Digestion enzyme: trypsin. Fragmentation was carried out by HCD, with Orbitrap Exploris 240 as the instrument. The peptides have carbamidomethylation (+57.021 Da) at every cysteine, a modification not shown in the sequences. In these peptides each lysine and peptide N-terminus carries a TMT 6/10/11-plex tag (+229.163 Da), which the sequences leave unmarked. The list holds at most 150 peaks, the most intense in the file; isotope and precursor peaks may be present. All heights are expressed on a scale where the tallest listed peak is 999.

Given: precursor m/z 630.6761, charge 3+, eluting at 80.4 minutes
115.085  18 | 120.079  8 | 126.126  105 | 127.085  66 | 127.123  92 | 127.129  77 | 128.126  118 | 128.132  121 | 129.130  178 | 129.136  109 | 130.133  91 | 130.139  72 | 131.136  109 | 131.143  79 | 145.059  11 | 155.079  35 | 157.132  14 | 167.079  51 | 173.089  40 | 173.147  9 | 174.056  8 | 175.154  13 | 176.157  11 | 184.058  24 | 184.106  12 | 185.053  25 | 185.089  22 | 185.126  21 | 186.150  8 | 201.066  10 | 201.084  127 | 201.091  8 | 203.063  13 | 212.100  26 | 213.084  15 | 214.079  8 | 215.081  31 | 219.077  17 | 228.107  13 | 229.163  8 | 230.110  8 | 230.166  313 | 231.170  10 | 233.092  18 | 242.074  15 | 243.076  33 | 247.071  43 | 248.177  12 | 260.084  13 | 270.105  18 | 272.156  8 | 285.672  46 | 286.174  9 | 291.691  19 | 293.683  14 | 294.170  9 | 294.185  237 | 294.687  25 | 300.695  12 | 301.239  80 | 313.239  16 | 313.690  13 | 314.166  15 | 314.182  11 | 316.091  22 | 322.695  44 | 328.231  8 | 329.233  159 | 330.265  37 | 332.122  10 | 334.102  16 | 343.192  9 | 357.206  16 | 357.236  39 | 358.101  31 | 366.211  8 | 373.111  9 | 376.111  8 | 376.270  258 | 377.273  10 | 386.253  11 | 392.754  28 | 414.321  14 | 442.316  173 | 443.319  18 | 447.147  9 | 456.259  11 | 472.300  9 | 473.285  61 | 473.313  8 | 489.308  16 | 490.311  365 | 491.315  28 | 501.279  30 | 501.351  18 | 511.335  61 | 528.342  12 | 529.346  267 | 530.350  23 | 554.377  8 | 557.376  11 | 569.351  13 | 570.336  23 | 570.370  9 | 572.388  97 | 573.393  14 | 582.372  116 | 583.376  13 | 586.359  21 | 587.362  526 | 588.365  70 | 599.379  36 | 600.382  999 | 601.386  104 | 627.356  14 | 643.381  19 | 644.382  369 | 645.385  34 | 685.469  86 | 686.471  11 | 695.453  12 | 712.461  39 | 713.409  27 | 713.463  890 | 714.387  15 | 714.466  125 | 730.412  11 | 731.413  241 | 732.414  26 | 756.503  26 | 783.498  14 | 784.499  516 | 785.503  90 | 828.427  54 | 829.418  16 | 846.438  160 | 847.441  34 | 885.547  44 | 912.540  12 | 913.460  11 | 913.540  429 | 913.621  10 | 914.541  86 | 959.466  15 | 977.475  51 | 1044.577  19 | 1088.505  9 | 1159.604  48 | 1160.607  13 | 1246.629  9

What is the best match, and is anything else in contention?
VISALAEMDSGPNK, firm, 99%

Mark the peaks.
600.382	b4
713.463	b5
587.362	y3
784.499	b6
913.540	b7
644.382	y4
490.311	y2
230.166	tag ion
529.346	b3
376.270	y1
731.413	y5
294.185	y3^2
129.130	reporter
442.316	b2
846.438	y6
329.233	b1
201.084	int. AE
714.466	b5 iso1
128.132	reporter
128.126	reporter
582.372	b4-H2O
131.136	reporter
129.136	reporter
126.126	reporter
601.386	b4 iso1
572.388	a4
127.123	reporter
130.133	reporter
785.503	b6 iso1
914.541	b7 iso1
685.469	a5
301.239	a1
131.143	reporter
127.129	reporter
130.139	reporter
588.365	y3 iso1
127.085	int. GP-CO
473.285	y2-NH3
511.335	b3-H2O
828.427	y6-H2O
977.475	y7
1159.604	b9
285.672	y3-NH3^2
885.547	a7
322.695	y4^2
247.071	int. MD
173.089	int. AE-CO
155.079	int. GP
645.385	y4 iso1
847.441	y6 iso1
358.101	int. EMD-H2O
491.315	y2 iso1
713.409	y5-H2O
212.100	int. PN
756.503	a6
732.414	y5 iso1
185.053	int. DS-H2O
294.687	y3^2 iso1
570.336	y3-NH3
530.350	b3 iso1
316.091	int. MDS-H2O
185.126	int. AL
1044.577	b8
501.351	a3
443.319	b2 iso1
219.077	int. MD-CO
334.102	int. MDS
357.206	y5-H2O^2
829.418	y6-NH3
242.074	int. DSG-H2O
714.387	y5-NH3
959.466	y7-H2O
314.166	int. LAE
414.321	a2
573.393	a4 iso1
157.132	int. AL-CO
627.356	y4-NH3
260.084	int. DSG
203.063	int. DS
569.351	y3-H2O
583.376	b4-H2O iso1
1160.607	b9 iso1
695.453	b5-H2O
184.106	int. PN-CO
314.182	y4-NH3^2
686.471	a5 iso1
145.059	int. SG
231.170	tag ion iso1
377.273	y1 iso1
332.122	int. AEM
1246.629	b10
286.174	y3-NH3^2 iso1
447.147	int. AEMD
1088.505	y8-H2O
343.192	int. SALA
472.300	y2-H2O
376.111	int. EMD
366.211	y5^2
272.156	int. ISA

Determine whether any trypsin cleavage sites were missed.
The peptide contains none.

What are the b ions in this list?
b1, b2, b3, b4, b5, b6, b7, b8, b9 and b10.

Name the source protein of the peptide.
Kinesin-like protein KIF1A (Kif1a, P33173), residues 281 to 294.